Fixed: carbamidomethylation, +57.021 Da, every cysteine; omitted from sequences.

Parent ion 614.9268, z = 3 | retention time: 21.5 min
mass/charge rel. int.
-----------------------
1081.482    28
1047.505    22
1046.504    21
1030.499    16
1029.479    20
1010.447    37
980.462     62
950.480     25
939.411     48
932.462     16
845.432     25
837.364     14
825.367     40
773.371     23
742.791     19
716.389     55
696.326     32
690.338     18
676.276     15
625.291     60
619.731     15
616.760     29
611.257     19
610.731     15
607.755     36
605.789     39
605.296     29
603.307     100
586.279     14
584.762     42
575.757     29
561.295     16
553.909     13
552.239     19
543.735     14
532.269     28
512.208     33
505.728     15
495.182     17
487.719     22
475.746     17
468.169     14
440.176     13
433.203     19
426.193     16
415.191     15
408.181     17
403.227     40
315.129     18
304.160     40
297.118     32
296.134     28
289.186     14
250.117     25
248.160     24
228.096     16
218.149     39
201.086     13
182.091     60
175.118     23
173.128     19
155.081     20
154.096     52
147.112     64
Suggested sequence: ASSLDLEEHM[Oxidation]EKEER with an aluminium ion in place of three protons (+23.958 Da) (unlocalised) - 0.90
Labelled peaks: 584.762 (y9-CH4SO++), 304.160 (y2), 607.755 (y9-H2O++), 616.760 (y9++), 175.118 (y1), 773.371 (y6-CH4SO), 487.719 (y7++), 433.203 (y3), 611.257 (b6), 742.791 (y11++), 552.239 (y8++), 690.338 (y5), 561.295 (y4), 228.096 (b3-H2O), 415.191 (y3-H2O), 837.364 (y6)

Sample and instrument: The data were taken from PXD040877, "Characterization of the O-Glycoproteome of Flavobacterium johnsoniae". In terms of species, the sample is from Flavobacterium johnsoniae UW101. The sample: strain: UW101; material: soluble fraction; extract: SDS-PAGE gel bands, trypsin digest. Cleavage enzyme: trypsin. Analysis was carried out on Orbitrap Fusion Lumos.